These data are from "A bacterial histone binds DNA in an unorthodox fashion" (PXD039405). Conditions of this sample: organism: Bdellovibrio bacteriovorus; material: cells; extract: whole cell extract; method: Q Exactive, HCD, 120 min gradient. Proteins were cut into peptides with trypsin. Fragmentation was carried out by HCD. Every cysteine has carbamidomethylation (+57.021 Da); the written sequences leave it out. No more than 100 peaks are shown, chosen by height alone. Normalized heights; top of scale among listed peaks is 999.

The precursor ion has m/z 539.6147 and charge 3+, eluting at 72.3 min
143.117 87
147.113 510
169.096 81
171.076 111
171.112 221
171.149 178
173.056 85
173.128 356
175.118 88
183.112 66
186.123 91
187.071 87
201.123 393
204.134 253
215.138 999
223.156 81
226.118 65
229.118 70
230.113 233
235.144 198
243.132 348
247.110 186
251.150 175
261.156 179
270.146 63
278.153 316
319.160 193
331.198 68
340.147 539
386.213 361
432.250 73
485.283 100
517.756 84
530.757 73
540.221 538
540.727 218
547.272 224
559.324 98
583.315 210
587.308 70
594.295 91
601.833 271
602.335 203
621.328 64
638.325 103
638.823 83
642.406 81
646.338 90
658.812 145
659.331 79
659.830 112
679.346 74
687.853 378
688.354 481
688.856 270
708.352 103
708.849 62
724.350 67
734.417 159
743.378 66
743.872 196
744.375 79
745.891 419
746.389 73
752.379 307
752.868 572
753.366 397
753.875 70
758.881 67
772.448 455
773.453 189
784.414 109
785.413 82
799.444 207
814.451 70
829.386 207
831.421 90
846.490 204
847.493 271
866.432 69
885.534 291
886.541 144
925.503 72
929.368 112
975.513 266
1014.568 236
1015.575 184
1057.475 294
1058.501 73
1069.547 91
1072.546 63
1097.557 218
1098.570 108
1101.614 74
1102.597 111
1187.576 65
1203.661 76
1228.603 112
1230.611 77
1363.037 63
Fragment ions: y1 (147.11), y2 (278.15), y5 (559.32), y7 (772.45), y8 (885.53), y9 (1014.57), y10 (1101.61), y11 2+ (601.83), y12 2+ (659.33), y13 2+ (687.85), y14 2+ (752.38), b2 (243.13), b10 (1058.50), y13-NH3 2+ (679.35), y14-H2O 2+ (743.38), y14-NH3 2+ (743.87), a2 (215.14), y11 2+ M+1 (602.34), y12 2+ M+1 (659.83), y13 2+ M+1 (688.35), y13 2+ M+2 (688.86), y14-NH3 2+ M+1 (744.38), y7 M+1 (773.45), y8 M+1 (886.54), y9 M+1 (1015.58)
Best hit: LEGDTSEIGRPAIMK (near certain, 99%)
Modified residues: none; Formula: C68H117N19O24S; Theoretical neutral mass: 1615.8240 Da; Share of listed intensity explained: 35%; Backbone bonds with an ion: 11 of 14; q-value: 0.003; From protein: Elongation factor Tu (tuf, Q6MJ00); Position in protein: 179-193; Organism: Bdellovibrio bacteriovorus; Measured neutral mass: 1615.822 Da; Peptide ends: one end was not made by the enzyme; Order not fixed by the main ion series: G9-R10, P11-I13